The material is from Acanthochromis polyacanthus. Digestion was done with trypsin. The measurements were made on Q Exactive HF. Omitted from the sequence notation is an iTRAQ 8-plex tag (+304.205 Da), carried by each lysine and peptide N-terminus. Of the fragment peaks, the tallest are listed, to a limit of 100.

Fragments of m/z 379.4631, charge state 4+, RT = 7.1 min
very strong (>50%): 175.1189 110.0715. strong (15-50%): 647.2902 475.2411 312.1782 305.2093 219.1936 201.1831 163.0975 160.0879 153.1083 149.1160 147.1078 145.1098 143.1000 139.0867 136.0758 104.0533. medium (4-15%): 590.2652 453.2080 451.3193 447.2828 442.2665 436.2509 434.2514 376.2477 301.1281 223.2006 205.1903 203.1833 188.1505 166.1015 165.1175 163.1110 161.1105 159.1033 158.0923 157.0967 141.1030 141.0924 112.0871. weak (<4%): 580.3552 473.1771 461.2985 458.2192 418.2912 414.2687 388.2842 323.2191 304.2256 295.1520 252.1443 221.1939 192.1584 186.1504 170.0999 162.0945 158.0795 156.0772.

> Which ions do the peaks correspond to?
104.0533 [imm. M] | 110.0715 [imm. H] | 112.0871 [imm. R-NH3] | 136.0758 [imm. Y] | 158.0923 [y1-NH3] | 175.1189 [y1] | 295.1520 [y2-NH3] | 301.1281 [internal YH] | 312.1782 [y2] | 436.2509 [b1] | 458.2192 [y3-NH3] | 473.1771 [internal GDYH] | 475.2411 [y3] | 590.2652 [y4] | 647.2902 [y5]

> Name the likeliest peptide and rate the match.
- MKGDYHR (0.99)

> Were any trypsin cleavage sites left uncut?
1 altogether: after K2.

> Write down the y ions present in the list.
y1, y2, y3, y4 and y5.

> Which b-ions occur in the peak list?
b1.

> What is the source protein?
14-3-3 protein epsilon (YWHAE, A0A3Q1F165), residues 130 to 136 (not unique: other genes encoding it, 1).